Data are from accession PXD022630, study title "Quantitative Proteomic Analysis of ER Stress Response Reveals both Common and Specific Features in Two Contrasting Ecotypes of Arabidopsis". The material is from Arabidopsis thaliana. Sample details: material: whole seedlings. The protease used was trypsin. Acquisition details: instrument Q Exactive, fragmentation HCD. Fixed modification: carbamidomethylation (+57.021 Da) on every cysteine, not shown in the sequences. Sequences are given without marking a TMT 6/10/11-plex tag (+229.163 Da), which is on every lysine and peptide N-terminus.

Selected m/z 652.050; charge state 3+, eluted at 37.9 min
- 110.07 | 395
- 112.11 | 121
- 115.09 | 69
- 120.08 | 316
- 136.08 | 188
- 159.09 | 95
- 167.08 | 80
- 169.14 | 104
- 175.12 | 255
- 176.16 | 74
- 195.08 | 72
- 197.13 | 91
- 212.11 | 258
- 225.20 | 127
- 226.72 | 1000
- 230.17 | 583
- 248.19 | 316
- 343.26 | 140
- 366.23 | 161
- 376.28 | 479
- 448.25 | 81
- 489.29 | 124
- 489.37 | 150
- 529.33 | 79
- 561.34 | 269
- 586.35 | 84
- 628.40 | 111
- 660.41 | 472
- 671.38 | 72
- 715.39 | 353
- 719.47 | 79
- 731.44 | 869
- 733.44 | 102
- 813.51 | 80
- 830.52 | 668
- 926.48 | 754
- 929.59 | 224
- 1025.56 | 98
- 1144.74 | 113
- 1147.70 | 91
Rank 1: SMLVAVVVPNPETVNR
Certainty: 99%
Modifications: only the fixed ones
Chemical formula: C83[13C]4H149N22[15N]O25S
Monoisotopic mass: 1953.0920 Da
Measured neutral mass: 1953.128 Da
Residues whose order the peaks leave open: S1-M2, P9-N10, P11-E12, T13-N15
Interpreted peaks:
- internal VP-CO, 169.14
- y1, 175.12
- internal VP, 197.13
- internal PN, 212.11
- whole tag, 230.17
- b2, 448.25
- y4, 489.29
- b3, 561.34
- b4, 660.41
- y6, 715.39
- b5, 731.44
- b6, 830.52
- y8, 926.48
- b7, 929.59
- y9, 1025.56